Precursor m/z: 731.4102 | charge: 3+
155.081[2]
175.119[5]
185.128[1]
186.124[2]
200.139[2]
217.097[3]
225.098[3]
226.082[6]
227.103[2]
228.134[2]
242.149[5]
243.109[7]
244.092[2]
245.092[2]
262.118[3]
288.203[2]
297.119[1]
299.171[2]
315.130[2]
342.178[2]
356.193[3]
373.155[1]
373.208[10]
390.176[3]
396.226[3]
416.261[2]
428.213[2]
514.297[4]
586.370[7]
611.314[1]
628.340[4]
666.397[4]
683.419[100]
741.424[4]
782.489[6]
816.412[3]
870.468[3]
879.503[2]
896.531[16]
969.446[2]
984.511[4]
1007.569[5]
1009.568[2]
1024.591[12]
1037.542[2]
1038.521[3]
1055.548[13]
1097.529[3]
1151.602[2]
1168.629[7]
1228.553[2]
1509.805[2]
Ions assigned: 175.119 y1; 288.203 y2; 416.261 y3; 586.370 y5; 683.419 y6; 782.489 y7; 896.531 y8; 1024.591 y9; 514.297 b5; 628.340 b6; 741.424 b7; 870.468 b8; 984.511 b9; 1055.548 b10; 1168.629 b11; 1509.805 b14; 666.397 y6-NH3; 879.503 y8-NH3; 1007.569 y9-NH3; 611.314 b6-NH3; 1037.542 b10-H2O; 1038.521 b10-NH3; 1151.602 b11-NH3; 155.081 int. PG; 185.128 int. AL; 200.139 int. NL-CO; 226.082 int. EN-H2O; 228.134 int. NL; 242.149 int. LQ; 243.109 int. QN; 244.092 int. EN; 297.119 int. ENA-H2O; 299.171 int. NAL; 315.130 int. ENA; 342.178 int. NLN; 356.193 int. LQN; 396.226 int. PGIQ; 428.213 int. IENA
Rank 1: KTGNLNIENALQNVPGIQIR
Reliability: about even, 50%
Lower-ranked matches: KTGNLNIENALQNVPGLQIR, about even, 50%
I/L variants: identical fragment masses.
Measured neutral mass: 2191.209 Da

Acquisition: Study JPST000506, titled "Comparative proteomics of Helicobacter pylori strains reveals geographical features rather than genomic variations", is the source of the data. Proteins were proteolysed with trypsin.